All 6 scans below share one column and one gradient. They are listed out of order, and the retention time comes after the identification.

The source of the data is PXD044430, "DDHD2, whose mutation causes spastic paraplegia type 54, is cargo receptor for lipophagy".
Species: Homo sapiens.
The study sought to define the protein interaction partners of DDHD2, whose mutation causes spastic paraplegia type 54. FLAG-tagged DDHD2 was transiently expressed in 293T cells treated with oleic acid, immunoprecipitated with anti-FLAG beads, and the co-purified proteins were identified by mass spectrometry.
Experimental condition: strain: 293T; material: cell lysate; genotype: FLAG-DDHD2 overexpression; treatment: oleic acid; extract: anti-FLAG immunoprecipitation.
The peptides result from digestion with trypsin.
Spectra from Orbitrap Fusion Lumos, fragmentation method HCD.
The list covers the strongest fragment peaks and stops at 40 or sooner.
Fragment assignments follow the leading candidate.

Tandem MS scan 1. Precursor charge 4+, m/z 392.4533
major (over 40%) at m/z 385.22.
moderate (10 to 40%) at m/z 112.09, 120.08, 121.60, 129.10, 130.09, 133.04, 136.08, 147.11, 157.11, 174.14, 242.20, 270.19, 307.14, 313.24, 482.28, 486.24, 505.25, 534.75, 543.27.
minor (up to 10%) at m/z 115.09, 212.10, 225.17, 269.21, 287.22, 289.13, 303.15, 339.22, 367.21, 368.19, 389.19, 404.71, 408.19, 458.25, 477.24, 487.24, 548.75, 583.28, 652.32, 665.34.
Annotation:
* 147.11 = y1 +K
* 307.14 = y2 +C(+57.02)
* 408.19 = y3 +T
* 505.25 = y4 +P
* 652.32 = y5 +F
* 404.71 = y6²⁺ +R
* 486.24 = y7²⁺ +Y
* 543.27 = y8²⁺ +N
* 270.19 = b2 +RI
* 385.22 = b3 +D
* 482.28 = b4 +P
* 458.25 = b7²⁺ +NYR
* 129.10 = y1-H2O
* 130.09 = y1-NH3
* 289.13 = y2-H2O
* 487.24 = y4-H2O
* 477.24 = y7-H2O²⁺
* 534.75 = y8-NH3²⁺
* 583.28 = y9-NH3²⁺
* 367.21 = b3-H2O
* 368.19 = b3-NH3
* 242.20 = a2
* 212.10 = internal-PN
* 112.09 = Imm-R-NH3
* 120.08 = Imm-F
* 133.04 = Imm-C(cam)
* 136.08 = Imm-Y
Top candidate: RIDPNYRFPTC(+57.02)K, 99%
Eluted at 18.6 min

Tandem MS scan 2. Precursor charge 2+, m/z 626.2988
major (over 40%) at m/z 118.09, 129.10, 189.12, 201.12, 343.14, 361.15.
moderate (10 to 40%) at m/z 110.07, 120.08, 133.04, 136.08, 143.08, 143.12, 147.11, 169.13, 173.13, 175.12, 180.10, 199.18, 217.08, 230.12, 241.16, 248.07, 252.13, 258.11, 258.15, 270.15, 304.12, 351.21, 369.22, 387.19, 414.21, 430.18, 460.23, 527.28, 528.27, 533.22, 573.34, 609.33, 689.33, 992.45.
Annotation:
* 118.09 = y1 +V
* 189.12 = y2 +A
* 201.12 = b2 +IS
* 361.15 = b3 +C(+57.02)
* 460.23 = b4 +V
* 689.33 = b6 +TQ
* 992.45 = b9 +STD
* 343.14 = b3-H2O
* 173.13 = a2
* 258.11 = internal-DAA
* 304.12 = internal-STD
* 133.04 = Imm-C(cam)
Top candidate: ISC(+57.02)VTQSTDAAV, 99%
Eluted at 20.2 min

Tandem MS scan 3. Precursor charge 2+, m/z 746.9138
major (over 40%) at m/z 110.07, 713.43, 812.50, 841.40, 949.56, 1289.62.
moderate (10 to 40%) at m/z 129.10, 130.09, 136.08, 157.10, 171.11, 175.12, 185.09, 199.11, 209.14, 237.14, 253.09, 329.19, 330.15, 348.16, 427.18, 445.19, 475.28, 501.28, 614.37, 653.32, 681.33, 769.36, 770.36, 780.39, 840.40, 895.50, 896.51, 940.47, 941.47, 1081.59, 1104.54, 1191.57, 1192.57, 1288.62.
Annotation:
* 175.12 = y1 +R
* 329.19 = y3 +PG
* 501.28 = y5 +AT
* 614.37 = y6 +I
* 713.43 = y7 +V
* 812.50 = y8 +V
* 949.56 = y9 +H
* 475.28 = y9²⁺
* 445.19 = b4
* 681.33 = b6 +VH
* 780.39 = b7 +V
* 427.18 = b4-H2O
* 171.11 = internal-TP-CO
* 199.11 = internal-TP
* 209.14 = internal-VH-CO
* 237.14 = internal-VH
* 110.07 = Imm-H
Top candidate: LDDTVHVVIATPGR, 99%
Eluted at 24.1 min

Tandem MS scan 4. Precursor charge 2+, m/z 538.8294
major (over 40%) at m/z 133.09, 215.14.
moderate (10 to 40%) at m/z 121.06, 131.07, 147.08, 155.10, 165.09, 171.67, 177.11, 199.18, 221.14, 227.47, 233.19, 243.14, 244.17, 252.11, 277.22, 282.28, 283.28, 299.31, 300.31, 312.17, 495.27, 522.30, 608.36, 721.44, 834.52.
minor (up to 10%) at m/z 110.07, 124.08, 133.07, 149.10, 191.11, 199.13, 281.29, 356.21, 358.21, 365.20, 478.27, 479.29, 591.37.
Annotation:
* 244.17 = y2 +PK
* 358.21 = y3 +N
* 495.27 = y4 +H
* 608.36 = y5 +L
* 721.44 = y6 +I
* 834.52 = y7 +I
* 243.14 = b2 +EI
* 215.14 = a2
* 365.20 = internal-LHN
* 110.07 = Imm-H
Top candidate: EIIILHNPK, 99%
Eluted at 64.5 min

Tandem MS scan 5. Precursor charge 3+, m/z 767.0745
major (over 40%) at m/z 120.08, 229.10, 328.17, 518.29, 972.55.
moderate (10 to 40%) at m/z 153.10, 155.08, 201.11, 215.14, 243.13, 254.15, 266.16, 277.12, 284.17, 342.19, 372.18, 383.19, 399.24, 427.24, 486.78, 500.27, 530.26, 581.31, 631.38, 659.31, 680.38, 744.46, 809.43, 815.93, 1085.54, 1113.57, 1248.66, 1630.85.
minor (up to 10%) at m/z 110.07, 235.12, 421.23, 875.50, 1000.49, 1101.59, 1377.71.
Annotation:
* 284.17 = y2 +HK
* 421.23 = y3 +H
* 518.29 = y4 +P
* 744.46 = y6 +LI
* 875.50 = y7 +M
* 972.55 = y8 +P
* 486.78 = y8²⁺
* 1101.59 = y9 +E
* 1248.66 = y10 +F
* 1377.71 = y11 +E
* 1630.85 = y14 +PGV
* 815.93 = y14²⁺
* 243.13 = b2 +IE
* 266.16 = y2-H2O
* 500.27 = y4-H2O
* 215.14 = a2
* 155.08 = internal-PG
* 201.11 = internal-PM-CO
* 229.10 = internal-PM
* 235.12 = internal-PH
* 254.15 = internal-VPG
* 277.12 = internal-EF
* 328.17 = internal-PMV
* 342.19 = internal-PML
* 372.18 = internal-PHH
* 383.19 = internal-PGVE
* 427.24 = internal-PMVV
* 530.26 = internal-PGVEF
* 581.31 = internal-PMVVPG
* 659.31 = internal-PGVEFE
* 110.07 = Imm-H
* 120.08 = Imm-F
Top candidate: IEPMVVPGVEFEPMLIPHHK, 99%
Eluted at 37.2 min

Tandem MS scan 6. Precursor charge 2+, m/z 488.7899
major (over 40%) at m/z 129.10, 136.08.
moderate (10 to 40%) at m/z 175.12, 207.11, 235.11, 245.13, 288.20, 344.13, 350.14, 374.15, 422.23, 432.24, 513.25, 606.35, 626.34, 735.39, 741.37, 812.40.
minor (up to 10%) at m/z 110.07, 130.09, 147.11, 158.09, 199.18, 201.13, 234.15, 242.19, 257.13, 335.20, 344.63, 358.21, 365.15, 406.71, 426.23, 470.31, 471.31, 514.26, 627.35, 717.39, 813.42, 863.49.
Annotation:
* 147.11 = y1 +K
* 234.15 = y2 +S
* 335.20 = y3 +T
* 422.23 = y4 +S
* 606.35 = y6 +AI
* 735.39 = y7 +E
* 863.49 = y8 +K
* 432.24 = y8²⁺
* 242.19 = b2 +LK
* 129.10 = y1-H2O
* 130.09 = y1-NH3
* 717.39 = y7-H2O
Top candidate: LKEAISTSK, 99%
Looks chimeric with: YADLSHNR [z=2] - y1 175.12, b2 235.11, b3 350.14, y3 426.23, y4 513.25, y5 626.34, y6 741.37
Eluted at 8.4 min